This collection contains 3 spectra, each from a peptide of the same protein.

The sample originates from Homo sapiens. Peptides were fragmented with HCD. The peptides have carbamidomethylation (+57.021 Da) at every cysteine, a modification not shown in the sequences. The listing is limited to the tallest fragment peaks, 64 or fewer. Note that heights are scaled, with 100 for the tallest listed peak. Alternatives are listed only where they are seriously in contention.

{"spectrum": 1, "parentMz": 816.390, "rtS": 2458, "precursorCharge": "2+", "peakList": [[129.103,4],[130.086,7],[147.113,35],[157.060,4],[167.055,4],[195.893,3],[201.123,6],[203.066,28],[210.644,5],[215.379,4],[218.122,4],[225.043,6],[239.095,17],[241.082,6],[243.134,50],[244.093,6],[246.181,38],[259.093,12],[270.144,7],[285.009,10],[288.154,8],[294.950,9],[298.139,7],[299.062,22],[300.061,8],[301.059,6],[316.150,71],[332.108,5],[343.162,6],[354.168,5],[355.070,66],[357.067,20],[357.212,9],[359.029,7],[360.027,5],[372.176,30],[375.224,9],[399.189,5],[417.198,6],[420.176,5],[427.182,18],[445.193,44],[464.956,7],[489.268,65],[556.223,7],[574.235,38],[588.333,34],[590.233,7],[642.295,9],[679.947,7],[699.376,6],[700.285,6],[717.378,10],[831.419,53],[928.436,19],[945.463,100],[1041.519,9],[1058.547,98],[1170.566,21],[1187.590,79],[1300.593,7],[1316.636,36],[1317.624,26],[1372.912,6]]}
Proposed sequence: SDLEELNNEVNEVK
Assignment confidence: high
Other contenders: none in contention
Explained peaks: 147.11 = y1, 246.18 = y2, 375.22 = y3, 489.27 = y4, 588.33 = y5, 717.38 = y6, 831.42 = y7, 945.46 = y8, 1058.55 = y9, 1187.59 = y10, 1316.64 = y11, 203.07 = b2, 316.15 = b3, 445.19 = b4, 574.24 = b5, 129.10 = y1-H2O, 130.09 = y1-NH3, 357.21 = y3-H2O, 928.44 = y8-NH3, 1041.52 = y9-NH3, 1170.57 = y10-NH3, 298.14 = b3-H2O, 427.18 = b4-H2O, 556.22 = b5-H2O, 288.15 = a3, 417.20 = a4, 241.08 = EE-H2O internal, 243.13 = LE internal, 244.09 = NE internal, 259.09 = EE internal, 343.16 = NEV internal, 354.17 = LEE-H2O internal, 372.18 = LEE internal

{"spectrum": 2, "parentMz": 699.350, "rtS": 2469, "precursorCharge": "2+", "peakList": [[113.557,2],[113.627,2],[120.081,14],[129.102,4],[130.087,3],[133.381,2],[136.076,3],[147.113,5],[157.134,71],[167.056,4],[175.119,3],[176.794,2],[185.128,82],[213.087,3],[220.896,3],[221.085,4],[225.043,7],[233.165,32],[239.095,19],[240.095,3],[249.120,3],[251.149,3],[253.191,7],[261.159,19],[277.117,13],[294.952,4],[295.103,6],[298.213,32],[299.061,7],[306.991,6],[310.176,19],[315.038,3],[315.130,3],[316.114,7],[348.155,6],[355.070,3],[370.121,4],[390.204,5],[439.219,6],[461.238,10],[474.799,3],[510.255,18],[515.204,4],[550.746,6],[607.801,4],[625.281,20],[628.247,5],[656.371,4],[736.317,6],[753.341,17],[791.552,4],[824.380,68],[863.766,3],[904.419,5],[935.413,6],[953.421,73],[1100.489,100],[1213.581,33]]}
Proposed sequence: AIIFEAQDAEYK
Assignment confidence: high
Other contenders: none in contention
Explained peaks: 147.11 = y1, 310.18 = y2, 439.22 = y3, 510.26 = y4, 625.28 = y5, 753.34 = y6, 824.38 = y7, 953.42 = y8, 1100.49 = y9, 550.75 = y9 2+, 1213.58 = y10, 185.13 = b2, 298.21 = b3, 129.10 = y1-H2O, 130.09 = y1-NH3, 736.32 = y6-NH3, 935.41 = y8-H2O, 157.13 = a2, 233.17 = IF-CO internal, 261.16 = IF internal, 277.12 = FE internal, 315.13 = AQD internal, 316.11 = DAE internal, 348.16 = FEA internal, 390.20 = IFE internal, 461.24 = IFEA internal, 120.08 = Imm-F, 136.08 = Imm-Y

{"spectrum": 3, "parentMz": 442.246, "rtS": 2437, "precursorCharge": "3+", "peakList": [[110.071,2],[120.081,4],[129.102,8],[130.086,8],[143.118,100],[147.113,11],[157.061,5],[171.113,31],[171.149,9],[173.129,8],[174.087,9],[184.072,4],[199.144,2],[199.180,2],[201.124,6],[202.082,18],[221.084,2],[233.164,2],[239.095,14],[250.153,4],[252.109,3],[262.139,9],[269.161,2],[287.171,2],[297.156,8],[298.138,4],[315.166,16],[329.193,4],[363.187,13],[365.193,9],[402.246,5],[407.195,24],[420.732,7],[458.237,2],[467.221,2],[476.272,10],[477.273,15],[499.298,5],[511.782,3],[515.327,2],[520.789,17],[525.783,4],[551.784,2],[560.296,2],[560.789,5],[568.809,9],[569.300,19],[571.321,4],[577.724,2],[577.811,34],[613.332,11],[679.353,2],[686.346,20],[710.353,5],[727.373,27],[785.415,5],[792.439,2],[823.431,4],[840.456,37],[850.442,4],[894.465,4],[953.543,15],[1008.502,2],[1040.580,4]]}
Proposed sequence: AVNSLLNHLTDK
Assignment confidence: high
Other contenders: none in contention
Explained peaks: 147.11 = y1, 262.14 = y2, 363.19 = y3, 476.27 = y4, 613.33 = y5, 727.37 = y6, 840.46 = y7, 420.73 = y7 2+, 953.54 = y8, 477.27 = y8 2+, 1040.58 = y9, 520.79 = y9 2+, 577.81 = y10 2+, 171.11 = b2, 129.10 = y1-H2O, 130.09 = y1-NH3, 710.35 = y6-NH3, 823.43 = y7-NH3, 511.78 = y9-H2O 2+, 568.81 = y10-H2O 2+, 569.30 = y10-NH3 2+, 143.12 = a2, 173.13 = SL-CO internal, 174.09 = NS-CO internal, 184.07 = NS-H2O internal, 201.12 = SL internal, 202.08 = NS internal, 252.11 = NH internal, 297.16 = NSL-H2O internal, 315.17 = NSL internal, 365.19 = LNH internal, 467.22 = HLTD internal, 110.07 = Imm-H

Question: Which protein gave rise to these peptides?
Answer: Dynein axonemal heavy chain 6 (DNAH6, Q9C0G6).